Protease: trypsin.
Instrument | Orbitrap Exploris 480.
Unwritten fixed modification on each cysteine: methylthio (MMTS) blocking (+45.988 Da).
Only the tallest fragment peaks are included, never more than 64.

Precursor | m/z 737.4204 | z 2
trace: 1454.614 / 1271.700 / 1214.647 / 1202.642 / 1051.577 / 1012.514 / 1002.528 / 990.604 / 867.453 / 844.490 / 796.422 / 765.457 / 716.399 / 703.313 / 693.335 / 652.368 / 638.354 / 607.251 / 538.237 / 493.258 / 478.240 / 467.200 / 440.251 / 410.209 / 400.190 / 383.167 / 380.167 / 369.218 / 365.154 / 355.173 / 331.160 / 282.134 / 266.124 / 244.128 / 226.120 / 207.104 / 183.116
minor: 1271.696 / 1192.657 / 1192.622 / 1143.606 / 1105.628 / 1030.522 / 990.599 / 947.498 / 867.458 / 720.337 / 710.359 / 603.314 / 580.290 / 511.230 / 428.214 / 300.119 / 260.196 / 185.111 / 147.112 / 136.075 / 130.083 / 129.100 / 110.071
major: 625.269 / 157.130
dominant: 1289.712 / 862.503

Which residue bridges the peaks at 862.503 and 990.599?
The gap is 128.096, which matches lysine (K), residue mass 128.095.

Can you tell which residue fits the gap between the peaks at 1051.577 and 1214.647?
Gap 163.070: tyrosine (Y), residue mass 163.063.

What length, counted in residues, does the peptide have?
Residues: 14.

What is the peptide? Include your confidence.
AIPSN[Deamidated]KPLASAYIK
Confidence: 99%

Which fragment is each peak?
y12 = 1289.71; y8 = 862.50; PSN[Deamidated]K internal = 428.21; y1 = 147.11; PSN[Deamidated] internal = 300.12; y11 = 1192.66; y9 = 990.60; y10 = 1105.63; immonium Y = 136.08; PLASAY internal = 603.31; y2 = 260.20; N[Deamidated]K internal = 244.13; y6 = 652.37; y7 = 765.46; y8-H2O = 844.49; SN[Deamidated]K internal = 331.16; y12-H2O = 1271.70; b11 = 1051.58; b12 = 1214.65; PSN[Deamidated]KPL internal = 638.35; b4 = 369.22; PLASA internal = 440.25